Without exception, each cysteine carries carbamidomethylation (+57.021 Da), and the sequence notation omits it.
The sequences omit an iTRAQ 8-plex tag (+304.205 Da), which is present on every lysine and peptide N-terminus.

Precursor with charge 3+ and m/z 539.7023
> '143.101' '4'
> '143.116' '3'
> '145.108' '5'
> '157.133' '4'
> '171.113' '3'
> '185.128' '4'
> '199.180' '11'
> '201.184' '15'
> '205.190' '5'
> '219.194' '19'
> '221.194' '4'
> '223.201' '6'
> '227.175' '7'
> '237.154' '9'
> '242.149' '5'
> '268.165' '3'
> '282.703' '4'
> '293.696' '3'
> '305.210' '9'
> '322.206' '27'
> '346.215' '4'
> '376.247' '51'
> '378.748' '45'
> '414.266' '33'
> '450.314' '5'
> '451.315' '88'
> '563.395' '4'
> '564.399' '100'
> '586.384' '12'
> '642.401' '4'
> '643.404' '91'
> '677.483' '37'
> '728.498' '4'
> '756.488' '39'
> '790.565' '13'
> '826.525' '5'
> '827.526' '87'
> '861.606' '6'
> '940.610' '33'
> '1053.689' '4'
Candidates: {"APIGLALLLK": 0.99}
Chemical formula: C63[13C]14H137N17[15N]2O17
Monoisotopic mass: 1616.0850 Da
Matched intensity: 76%
Bonds covered: 8 of 9
Protein: BTB domain-containing protein (PTTT1_LOCUS49636, A0A8J9X6X2)
Organism: Phaeodactylum tricornutum
Residues the ladder does not order: P2-I3
Fragment annotation: 564.40 y2, 643.40 b4, 451.32 y1, 827.53 b6, 376.25 b1, 756.49 b5, 677.48 y3, 940.61 b7, 790.57 y4, 586.38 b3, 199.18 LL-CO internal, 305.21 tag ion, 227.18 LL internal, 861.61 y5, 242.15 GLA internal, 185.13 LA internal, 1053.69 b8, 157.13 LA-CO internal, 728.50 a5, 282.70 y2²⁺, 268.17 PIG internal, 171.11 IG internal, 143.12 IG-CO internal

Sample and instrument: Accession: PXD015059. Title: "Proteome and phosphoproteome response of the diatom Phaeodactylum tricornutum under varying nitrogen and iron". Source organism: Phaeodactylum tricornutum. Sample conditions: material: cells. Digestion was done with trypsin. Instrument: LTQ Orbitrap Velos.